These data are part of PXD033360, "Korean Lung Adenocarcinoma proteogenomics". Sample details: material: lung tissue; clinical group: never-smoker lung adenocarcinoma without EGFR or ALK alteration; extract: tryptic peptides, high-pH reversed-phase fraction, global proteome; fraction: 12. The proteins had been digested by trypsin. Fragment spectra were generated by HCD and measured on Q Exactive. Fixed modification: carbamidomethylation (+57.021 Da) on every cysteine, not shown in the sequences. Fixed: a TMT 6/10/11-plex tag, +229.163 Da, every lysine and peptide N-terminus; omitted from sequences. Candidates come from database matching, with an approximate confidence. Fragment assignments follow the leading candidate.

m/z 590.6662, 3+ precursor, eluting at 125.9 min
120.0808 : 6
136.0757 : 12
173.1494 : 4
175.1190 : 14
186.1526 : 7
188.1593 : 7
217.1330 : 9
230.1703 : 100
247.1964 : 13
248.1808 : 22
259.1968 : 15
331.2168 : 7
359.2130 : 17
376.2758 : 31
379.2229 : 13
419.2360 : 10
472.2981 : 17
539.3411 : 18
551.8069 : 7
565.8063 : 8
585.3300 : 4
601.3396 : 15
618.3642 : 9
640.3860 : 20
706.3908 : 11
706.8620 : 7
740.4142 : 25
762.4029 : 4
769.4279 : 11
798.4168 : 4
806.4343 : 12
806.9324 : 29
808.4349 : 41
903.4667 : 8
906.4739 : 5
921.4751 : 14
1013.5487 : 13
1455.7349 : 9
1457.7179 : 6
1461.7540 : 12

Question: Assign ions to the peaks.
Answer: y1 (376.2758), y2 (539.3411), y3 (640.3860), y4 (769.4279), y6 (1013.5487), y7^2 (585.3300), y9^2 (706.3908), b1 (359.2130), b2 (472.2981), b3 (601.3396), b4^2 (379.2229), b7^2 (565.8063), b4-17 (740.4142), b5-17^2 (419.2360), a1 (331.2168), F immonium (120.0808), Y immonium (136.0757), tag ion (230.1703)

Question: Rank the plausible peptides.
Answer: EIERPFETYK
Est. probability: 99%

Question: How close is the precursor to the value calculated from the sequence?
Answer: The calculated m/z equals 590.6661; accordingly, the error equals +0.1 ppm.